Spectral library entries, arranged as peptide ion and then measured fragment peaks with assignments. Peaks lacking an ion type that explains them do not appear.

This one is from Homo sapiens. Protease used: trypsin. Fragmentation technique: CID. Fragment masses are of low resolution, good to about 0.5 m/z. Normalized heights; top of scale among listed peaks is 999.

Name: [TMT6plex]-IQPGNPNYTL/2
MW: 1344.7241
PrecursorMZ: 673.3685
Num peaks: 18
233.2 129 y2
343.4 126 b1
471.3 485 b2
472.3 91 b2 13C
590.2 83 y5-NH3
625.4 41 b4
664.6 999 parent-H2O^2
739.3 678 b5
740.4 167 b5 13C
875.4 359 y8
876.4 101 y8 13C
932.5 56 b7-H2O
950.5 87 b7
1003.4 101 y9
1004.4 45 y9 13C
1113.6 351 b8
1114.6 164 b8 13C
1214.7 43 b9
Chance of being right: 0.99

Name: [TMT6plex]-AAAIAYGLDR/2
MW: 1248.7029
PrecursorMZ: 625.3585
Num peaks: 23
273.2 260 a1
301.2 329 b1
344.2 83 a2
372.3 341 b2
443.2 847 b3
444.3 123 b3 13C
460.2 124 y4
528.4 84 a4
556.3 919 b4
557.3 172 b4 13C
606.2 128 y5-NH3
616.4 430 parent-H2O^2
694.3 346 y6
790.4 346 b6
791.4 82 b6 13C
807.3 302 y7
808.4 90 y7 13C
847.4 347 b7
848.4 115 b7 13C
949.4 473 y9
950.5 229 y9 13C
960.5 200 b8
1075.6 999 b9
Chance of being right: 0.99